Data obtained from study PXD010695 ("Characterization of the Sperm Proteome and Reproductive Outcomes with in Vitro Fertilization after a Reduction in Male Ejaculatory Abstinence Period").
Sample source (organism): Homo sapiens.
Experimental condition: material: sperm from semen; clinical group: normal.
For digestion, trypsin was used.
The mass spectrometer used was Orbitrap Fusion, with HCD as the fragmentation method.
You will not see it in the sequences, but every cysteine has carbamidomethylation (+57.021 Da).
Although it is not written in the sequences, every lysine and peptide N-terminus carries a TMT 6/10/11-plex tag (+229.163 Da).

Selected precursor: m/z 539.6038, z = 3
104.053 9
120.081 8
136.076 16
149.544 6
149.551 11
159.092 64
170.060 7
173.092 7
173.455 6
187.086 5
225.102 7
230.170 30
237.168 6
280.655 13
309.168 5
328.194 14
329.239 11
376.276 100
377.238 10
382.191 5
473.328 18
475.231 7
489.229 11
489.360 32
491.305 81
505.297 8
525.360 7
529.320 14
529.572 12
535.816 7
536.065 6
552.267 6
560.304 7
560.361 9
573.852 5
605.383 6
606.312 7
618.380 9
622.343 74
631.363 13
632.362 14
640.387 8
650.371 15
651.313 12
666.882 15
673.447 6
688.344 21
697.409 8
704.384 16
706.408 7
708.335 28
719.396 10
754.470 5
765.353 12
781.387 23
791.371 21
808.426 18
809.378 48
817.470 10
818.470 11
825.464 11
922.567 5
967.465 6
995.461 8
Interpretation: FNCGTWMDK
Confidence: firm, 99%
Modified residues: only the fixed ones; Chemical formula: C66[13C]8H111N15[15N]2O19S2; Precursor mass error: +0.2 ppm; Bonds covered: 7 of 8; Organism: Homo sapiens; Precursor neutral mass: 1615.790 Da
Explained peaks: 104.053 -> M immonium, 120.081 -> F immonium, 159.092 -> W immonium, 230.170 -> intact tag, 376.276 -> y1+, 377.238 -> b1+, 491.305 -> y2+, 622.343 -> y3+, 651.313 -> b3+, 708.335 -> b4+, 781.387 -> a5+, 791.371 -> b5-H2O+, 808.426 -> y4+, 809.378 -> b5+, 967.465 -> a6+, 995.461 -> b6+